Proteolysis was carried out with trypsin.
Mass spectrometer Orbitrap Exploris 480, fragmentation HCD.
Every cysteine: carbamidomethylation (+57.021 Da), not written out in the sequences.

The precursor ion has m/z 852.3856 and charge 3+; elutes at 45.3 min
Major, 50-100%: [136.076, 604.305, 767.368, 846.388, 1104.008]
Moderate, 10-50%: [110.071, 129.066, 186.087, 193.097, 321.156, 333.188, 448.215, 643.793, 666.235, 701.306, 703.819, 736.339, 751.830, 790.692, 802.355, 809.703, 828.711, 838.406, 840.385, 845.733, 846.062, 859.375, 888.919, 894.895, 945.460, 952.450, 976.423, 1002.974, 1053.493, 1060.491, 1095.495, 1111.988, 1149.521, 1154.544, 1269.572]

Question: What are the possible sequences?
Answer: AGGYSDDINKQHDTTNAYGVDTGR
Certainty: firm
Runners-up: n/a

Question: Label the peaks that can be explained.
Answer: 846.388 = prec-H2O+++, 1104.008 = y20++, 136.076 = immonium Y, 767.368 = y7, 604.305 = y6, 333.188 = y3, 701.306 = b13++, 1060.491 = y19++, 1154.544 = y11, 952.450 = y9, 809.703 = y22+++, 838.406 = y8, 1053.493 = y10, 828.711 = y23+++, 888.919 = y16++, 1002.974 = y18++, 1269.572 = y12, 894.895 = b17++, 1095.495 = y20-NH3++, 945.460 = y17++, 703.819 = y13++, 859.375 = b16++, 186.087 = b3, 1111.988 = b21++, 448.215 = y4, 751.830 = b14++, 1149.521 = b11, 129.066 = b2, 802.355 = b15++, 976.423 = b18++, 643.793 = b12++, 790.692 = y21+++, 666.235 = b7, 110.071 = immonium H